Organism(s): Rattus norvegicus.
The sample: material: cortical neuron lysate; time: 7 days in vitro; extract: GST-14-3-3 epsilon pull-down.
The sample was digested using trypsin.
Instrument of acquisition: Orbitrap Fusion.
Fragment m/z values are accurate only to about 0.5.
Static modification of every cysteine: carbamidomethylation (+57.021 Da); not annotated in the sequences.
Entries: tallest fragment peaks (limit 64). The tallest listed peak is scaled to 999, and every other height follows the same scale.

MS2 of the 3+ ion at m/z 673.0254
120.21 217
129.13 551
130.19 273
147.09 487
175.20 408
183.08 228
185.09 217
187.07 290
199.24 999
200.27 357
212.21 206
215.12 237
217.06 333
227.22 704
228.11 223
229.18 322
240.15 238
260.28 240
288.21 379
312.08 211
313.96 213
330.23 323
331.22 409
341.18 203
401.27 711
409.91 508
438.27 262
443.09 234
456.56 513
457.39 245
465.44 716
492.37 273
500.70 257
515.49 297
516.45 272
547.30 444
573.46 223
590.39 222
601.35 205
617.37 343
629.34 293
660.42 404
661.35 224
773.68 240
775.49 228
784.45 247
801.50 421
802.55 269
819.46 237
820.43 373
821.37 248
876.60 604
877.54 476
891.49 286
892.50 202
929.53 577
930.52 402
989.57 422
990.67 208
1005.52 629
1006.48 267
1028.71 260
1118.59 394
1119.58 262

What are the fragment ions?
imm(F) 120.21, y(1)-H2O 129.13, y(1) 147.09, b(2)-H2O 212.21, y(2) 260.28, y(3) 331.22, b(7)++ 401.27, b(4) 438.27, b(8)++ 465.44, y(5) 547.30, y(6) 660.42, y(6) M+1 661.35, y(7) 775.49, b(7)-NH3 784.45, b(7) 801.50, b(7) M+1 802.55, y(8) 876.60, b(8) 929.53, b(8) M+1 930.52, y(9) 989.57, y(9) M+1 990.67

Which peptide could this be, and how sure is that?
KTAHSFEQVLTDITDAIK
Probability correct: 99%
Next best: none

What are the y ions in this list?
y1, y2, y3, y5, y6, y7, y8 and y9.